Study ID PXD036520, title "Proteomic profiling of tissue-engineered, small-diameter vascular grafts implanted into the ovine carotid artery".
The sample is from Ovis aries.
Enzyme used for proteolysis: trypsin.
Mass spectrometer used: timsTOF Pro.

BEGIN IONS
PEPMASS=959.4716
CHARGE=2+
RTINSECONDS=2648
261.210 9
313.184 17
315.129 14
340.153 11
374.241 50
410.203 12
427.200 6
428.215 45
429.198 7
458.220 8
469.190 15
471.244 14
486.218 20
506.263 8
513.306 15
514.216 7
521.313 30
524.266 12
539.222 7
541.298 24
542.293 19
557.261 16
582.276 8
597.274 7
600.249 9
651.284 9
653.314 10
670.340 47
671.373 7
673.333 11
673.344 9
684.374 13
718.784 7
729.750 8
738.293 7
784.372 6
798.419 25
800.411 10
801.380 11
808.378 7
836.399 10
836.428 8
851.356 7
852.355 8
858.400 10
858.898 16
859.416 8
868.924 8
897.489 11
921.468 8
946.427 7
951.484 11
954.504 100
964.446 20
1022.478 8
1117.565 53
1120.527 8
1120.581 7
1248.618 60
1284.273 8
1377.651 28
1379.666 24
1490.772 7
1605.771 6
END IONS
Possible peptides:
#1 IAQDLEMYGVNYFNIK, probability 99%
Monoisotopic mass: 1916.9342 Da
Error: -2.9 ppm
Explained intensity: 66%
Bonds covered: 11 of 15
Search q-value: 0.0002
Matched peaks: 954.50 y8, 1248.62 y10, 1117.57 y9, 374.24 y3, 670.34 b6, 428.22 b4, 521.31 y4, 1377.65 y11, 798.42 y6, 541.30 b5, 486.22 int. QDLE, 964.45 b8, 313.18 b3, 858.90 y14-17(2+), 513.31 a5, 315.13 int. AQD, 684.37 y5, 410.20 b4-18, 524.27 b5-17, 801.38 b7, 897.49 y7, 653.31 b6-17, 858.40 y14-18(2+), 1120.53 b10, 539.22 int. NYFN, 946.43 b8-18, 1605.77 y13